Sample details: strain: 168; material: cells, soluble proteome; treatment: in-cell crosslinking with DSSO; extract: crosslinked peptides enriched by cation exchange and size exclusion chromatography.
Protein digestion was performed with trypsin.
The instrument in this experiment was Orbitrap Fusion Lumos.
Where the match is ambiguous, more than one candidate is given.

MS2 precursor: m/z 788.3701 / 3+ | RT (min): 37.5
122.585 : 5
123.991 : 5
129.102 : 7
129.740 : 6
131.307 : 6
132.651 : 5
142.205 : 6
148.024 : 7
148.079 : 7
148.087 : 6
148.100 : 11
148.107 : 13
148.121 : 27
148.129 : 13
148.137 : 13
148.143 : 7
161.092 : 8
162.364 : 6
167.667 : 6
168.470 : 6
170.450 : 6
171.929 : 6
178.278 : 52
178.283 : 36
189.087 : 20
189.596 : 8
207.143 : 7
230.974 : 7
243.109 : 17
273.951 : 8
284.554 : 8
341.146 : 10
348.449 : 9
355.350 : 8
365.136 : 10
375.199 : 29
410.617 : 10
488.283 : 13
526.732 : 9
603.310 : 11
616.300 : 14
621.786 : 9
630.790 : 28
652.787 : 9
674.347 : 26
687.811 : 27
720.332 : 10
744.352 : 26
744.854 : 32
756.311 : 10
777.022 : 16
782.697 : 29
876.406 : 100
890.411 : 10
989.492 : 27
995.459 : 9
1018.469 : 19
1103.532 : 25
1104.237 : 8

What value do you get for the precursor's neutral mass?
(m/z − 1.00728) × 3 = 2362.088 Da.

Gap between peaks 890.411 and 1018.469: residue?
Gap: 128.058 | Match: glutamine (Q) | Residue mass: 128.059

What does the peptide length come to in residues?
21 residues.

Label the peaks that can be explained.
876.406 = y8, 744.854 = b13++ isotope, 375.199 = y3, 782.697 = precursor-NH3+++, 630.790 = b11++, 687.811 = b12++, 989.492 = y9, 744.352 = b13++, 674.347 = y6, 1103.532 = y10, 189.087 = b2, 1018.469 = b9, 243.109 = internal QN, 616.300 = y11++, 488.283 = y4, 603.310 = y5, 890.411 = b8, 621.786 = b11-H2O++, 161.092 = a2, 129.102 = y1-H2O

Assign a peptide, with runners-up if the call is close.
TSLDKDETQNQNLSDADINNK
Estimated confidence: 99%

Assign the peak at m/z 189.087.
m/z 189.087 = b2; the first 2 residues (TS), charge 1+.